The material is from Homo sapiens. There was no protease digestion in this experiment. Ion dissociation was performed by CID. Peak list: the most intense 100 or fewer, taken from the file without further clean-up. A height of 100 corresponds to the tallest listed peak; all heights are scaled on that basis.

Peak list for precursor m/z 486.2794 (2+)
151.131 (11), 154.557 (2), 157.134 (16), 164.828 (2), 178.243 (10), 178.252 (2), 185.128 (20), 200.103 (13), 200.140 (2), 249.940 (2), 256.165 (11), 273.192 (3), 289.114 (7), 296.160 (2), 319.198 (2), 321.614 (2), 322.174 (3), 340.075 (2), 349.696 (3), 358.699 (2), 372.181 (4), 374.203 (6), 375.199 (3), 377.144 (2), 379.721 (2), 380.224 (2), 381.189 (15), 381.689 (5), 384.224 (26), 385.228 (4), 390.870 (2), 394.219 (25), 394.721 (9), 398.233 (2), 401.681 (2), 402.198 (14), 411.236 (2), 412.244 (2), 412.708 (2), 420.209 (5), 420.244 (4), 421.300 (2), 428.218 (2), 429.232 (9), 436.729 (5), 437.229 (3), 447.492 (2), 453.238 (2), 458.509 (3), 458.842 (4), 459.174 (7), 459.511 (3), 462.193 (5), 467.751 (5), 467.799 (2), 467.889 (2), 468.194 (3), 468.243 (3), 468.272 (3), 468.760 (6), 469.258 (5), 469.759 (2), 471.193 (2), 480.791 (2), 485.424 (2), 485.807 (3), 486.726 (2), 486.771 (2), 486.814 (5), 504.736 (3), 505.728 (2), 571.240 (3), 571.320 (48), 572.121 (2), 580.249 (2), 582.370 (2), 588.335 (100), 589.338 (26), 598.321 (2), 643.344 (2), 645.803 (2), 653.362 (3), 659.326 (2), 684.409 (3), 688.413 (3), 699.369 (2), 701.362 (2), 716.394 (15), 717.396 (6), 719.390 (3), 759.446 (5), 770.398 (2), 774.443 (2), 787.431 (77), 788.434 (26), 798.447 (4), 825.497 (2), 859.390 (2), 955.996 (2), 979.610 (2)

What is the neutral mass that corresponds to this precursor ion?
It comes to 970.544 Da, via (m/z − 1.00728) × 2.

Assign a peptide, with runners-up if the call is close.
AIAQPATTAK
Confidence in the match: almost certain, 99%
Next best: none

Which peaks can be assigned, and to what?
y6	588.335
y8	787.431
b4	384.224
y8 M+1	788.434
y6 M+1	589.338
y8(2+)	394.219
b2	185.128
a2	157.134
y7	716.394
AQ internal	200.103
b3	256.165
y8(2+) M+1	394.721
y7 M+1	717.396
b4 M+1	385.228
y4	420.244
b7	653.362
y7-18(2+)	349.696
y3	319.198
y7-17	699.369
y2-18	200.140
y8-17	770.398
y7(2+)	358.699
Another precursor seems to contribute: SSNLPVNNK, 2+, precursor 486.76. Ions: b3 289.114, y3 375.199, b4 402.198, y5 571.320, b6 598.321, y6 684.409, y7 798.447